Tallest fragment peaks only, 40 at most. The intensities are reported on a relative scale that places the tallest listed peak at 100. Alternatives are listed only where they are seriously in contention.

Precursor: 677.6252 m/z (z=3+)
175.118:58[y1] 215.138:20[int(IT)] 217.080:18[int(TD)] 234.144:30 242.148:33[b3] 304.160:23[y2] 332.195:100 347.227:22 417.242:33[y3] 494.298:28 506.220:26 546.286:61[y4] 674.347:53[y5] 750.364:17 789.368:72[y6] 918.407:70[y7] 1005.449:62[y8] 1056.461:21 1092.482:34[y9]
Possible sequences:
1) AGITDYGNM(ox)SSEDQELER (confidence 0.99)
Chemical formula: C81H127N23O36S
Calculated mass: 2029.8535 Da
Precursor error: +0.1 ppm
Cleavages seen: 10 of 17
Protein match: Transcription elongation factor SPT6 (SPT6, P23615)
Position in protein: 331-348
Observed mass: 2029.854 Da
Order not fixed by the main ion series: A1-I3, T4-M9

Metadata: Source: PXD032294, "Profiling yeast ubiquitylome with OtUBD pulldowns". The sample material stems from Saccharomyces cerevisiae. Sample conditions: material: whole cell lysate, affinity pulldown eluate; medium: YPD; time: mid-exponential phase. Digestion was done with trypsin. Instrument for these spectra: Q Exactive.